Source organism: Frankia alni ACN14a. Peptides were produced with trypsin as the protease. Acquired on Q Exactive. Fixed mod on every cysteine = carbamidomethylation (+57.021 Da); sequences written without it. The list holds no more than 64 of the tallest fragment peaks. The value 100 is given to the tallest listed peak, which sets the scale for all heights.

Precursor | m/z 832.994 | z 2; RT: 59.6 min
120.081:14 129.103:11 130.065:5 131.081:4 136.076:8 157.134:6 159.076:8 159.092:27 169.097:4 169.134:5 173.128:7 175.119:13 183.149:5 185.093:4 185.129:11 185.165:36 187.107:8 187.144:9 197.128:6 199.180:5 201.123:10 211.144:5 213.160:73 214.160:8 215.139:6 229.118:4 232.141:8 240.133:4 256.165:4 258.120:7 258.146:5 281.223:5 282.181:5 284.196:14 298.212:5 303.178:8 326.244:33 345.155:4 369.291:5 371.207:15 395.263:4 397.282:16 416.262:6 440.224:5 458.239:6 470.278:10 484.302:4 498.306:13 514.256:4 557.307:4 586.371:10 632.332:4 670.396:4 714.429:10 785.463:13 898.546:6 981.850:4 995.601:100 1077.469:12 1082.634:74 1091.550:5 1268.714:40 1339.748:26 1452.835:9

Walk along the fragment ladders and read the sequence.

The precursor at m/z 832.994, charge 2+, has a neutral mass of 1663.973 Da.

The y ladder begins at 19.018 (water plus a proton) and is read from the C-terminus:
y1 175.119: +156.101 = R
y2 232.141: +57.022 = G
y3 303.178: +71.037 = A
y4 416.262: +113.084 = L/I
y6 586.371: +170.109 = a gap that fits A + V, or G + L/I (order open)
y7 714.429: +128.058 = Q
y8 785.463: +71.034 = A
y9 898.546: +113.083 = L/I
y10 995.601: +97.055 = P
y11 1082.634: +87.033 = S
y12 1268.714: +186.080 = W
y13 1339.748: +71.034 = A
y14 1452.835: +113.087 = L/I
The whole peptide (MH+) lies 212.15 above the last y ion, matching a gap that fits L/I + V (order open)

The b-ion series, read from the N-terminus, with a start of 1.007 (one proton):
b2 213.160: +212.153 = a gap that fits L/I + V (order open)
b3 326.244: +113.084 = L/I
b4 397.282: +71.038 = A
b6 670.396: +273.114 = a gap that fits C(+57.02) + L/I, or S + W (order open)

Sequence with mass gaps: <212.153>LAWSPLAQ<170.109>LAGR. L is written for L/I.

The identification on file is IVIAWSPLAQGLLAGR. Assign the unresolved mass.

IV weighs 212.152, for the gap of 212.153.
GL weighs 170.106, for the gap of 170.109.
Whole peptide: calculated 1663.977 Da, measured 1663.973.

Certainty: 99%
Ion assignments: 995.601 = y10+, 1082.634 = y11+, 213.160 = b2+, 1268.714 = y12+, 185.165 = a2+, 326.244 = b3+, 159.092 = Imm-W, 1339.748 = y13+, 397.282 = b4+, 371.207 = internal-IAW, 284.196 = internal-VIA, 175.119 = y1+, 785.463 = y8+, 498.306 = y10++, 185.129 = internal-IA, 586.371 = y6+, 470.278 = internal-VIAW, 714.429 = y7+, 1452.835 = y14+, 232.141 = y2+, 303.178 = y3+, 458.239 = internal-IAWS, 157.134 = internal-IA-CO, 898.546 = y9+, 416.262 = y4+, 183.149 = internal-PL-CO, 282.181 = internal-PLA, 211.144 = internal-PL, 298.212 = internal-LLA, 670.396 = b6+, 345.155 = internal-AWS, 185.093 = internal-SP